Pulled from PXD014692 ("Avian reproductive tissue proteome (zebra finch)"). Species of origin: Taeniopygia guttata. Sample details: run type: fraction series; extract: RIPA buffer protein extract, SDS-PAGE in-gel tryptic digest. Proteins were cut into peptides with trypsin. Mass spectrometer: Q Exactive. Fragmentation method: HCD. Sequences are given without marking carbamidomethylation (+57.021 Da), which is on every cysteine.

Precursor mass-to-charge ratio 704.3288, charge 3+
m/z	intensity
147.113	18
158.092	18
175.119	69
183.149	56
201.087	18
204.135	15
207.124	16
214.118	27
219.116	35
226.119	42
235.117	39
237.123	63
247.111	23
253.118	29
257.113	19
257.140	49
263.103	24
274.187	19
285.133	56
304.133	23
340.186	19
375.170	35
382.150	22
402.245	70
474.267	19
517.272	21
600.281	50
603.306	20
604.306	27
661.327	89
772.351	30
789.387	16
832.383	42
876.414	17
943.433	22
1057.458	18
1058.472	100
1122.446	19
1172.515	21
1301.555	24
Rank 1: M[Oxidation]VGAPQPIENPENDEGLER - 99%
Modified residues: oxidation on M1 | Formula: C87H139N25O34S | Calculated monoisotopic mass: 2109.9637 Da | Mass error: +0.4 ppm | Bond coverage: 11 of 18 | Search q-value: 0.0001 | Neutral mass: 2109.965 Da | Order not fixed by the main ion series: M1-V2, P5-Q6, P7-I8, P11-E12, N13-D14, G16-E18
Assignments: {"1058.472": "y9", "175.119": "y1", "600.281": "b6", "832.383": "y7", "226.119": "int GAP", "375.170": "b4", "219.116": "a2", "1301.555": "y11", "247.111": "b2", "304.133": "b3", "1172.515": "y10", "603.306": "y5", "474.267": "y4", "340.186": "int PIE", "158.092": "y1-NH3"}